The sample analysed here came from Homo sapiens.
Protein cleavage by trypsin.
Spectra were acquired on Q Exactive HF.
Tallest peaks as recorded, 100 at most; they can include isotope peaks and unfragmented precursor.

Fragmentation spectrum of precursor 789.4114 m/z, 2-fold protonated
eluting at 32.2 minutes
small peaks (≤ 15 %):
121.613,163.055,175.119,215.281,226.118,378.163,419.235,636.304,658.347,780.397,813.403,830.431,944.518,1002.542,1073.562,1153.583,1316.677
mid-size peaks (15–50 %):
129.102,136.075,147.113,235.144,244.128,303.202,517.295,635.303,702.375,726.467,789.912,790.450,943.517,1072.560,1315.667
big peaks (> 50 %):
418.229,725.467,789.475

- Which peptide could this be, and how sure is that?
    YVN(deam)KEIQNAVN(deam)GVK (prob. 99%)

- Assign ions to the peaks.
  129.102 -> y1-H2O, 136.075 -> imm. Y, 147.113 -> y1, 235.144 -> a2, 244.128 -> internal N(deam)K, 303.202 -> y3, 378.163 -> b3, 418.229 -> y4, 419.235 -> y4 isotope, 517.295 -> y5, 635.303 -> b5, 636.304 -> b5 isotope, 658.347 -> y12++, 702.375 -> y7, 780.397 -> parent-H2O++, 813.403 -> y8-NH3, 830.431 -> y8, 943.517 -> y9, 944.518 -> y9 isotope, 1072.560 -> y10, 1073.562 -> y10 isotope, 1315.667 -> y12, 1316.677 -> y12 isotope

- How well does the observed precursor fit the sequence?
  Referenced to the computed m/z of 789.4121, the error is -0.9 ppm.

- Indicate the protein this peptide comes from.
  Clusterin (CLU, P10909), residues 41 to 54.

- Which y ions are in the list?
  y1, y3, y4, y5, y7, y8, y9, y10 and y12.